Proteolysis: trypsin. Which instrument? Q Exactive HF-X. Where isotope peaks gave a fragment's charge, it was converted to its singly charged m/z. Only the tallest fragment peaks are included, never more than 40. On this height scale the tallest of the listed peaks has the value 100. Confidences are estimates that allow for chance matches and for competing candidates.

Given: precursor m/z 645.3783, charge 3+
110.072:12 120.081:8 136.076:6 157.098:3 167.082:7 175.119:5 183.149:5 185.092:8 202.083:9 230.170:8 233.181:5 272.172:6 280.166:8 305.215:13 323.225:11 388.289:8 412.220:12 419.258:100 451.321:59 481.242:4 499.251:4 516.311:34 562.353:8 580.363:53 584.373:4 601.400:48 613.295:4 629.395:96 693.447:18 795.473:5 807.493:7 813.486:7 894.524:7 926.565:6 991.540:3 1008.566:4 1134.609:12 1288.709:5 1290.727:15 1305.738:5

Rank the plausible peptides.
[+304.2071]-NPIPSLNSNLEK[+304.2071] [confident]

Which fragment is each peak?
internal PS-CO 157.098 | internal PS-H2O 167.082 | internal PS 185.092 | internal NS 202.083 | intact tag 305.215 | internal PSLN 412.220 | b1 419.258 | y1 451.321 | internal PSLNS 499.251 | b2 516.311 | y2-H2O 562.353 | y2 580.363 | a3 601.400 | internal PSLNSN 613.295 | b3 629.395 | y3 693.447 | b5-H2O 795.473 | y4 807.493 | b5 813.486 | y5 894.524 | b6 926.565 | y6-NH3 991.540 | y6 1008.566 | y9-NH3 1288.709 | y9 1305.738

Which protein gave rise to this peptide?
Chloride intracellular channel protein (CLIC1, A0A9F2WHD1), residues 89 to 100.

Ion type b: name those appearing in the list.
b1, b2, b3, b5 and b6.

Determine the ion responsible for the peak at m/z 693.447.
At m/z 693.447 the ion is y3, which denotes the last 3 residues (LEK), charge 1+.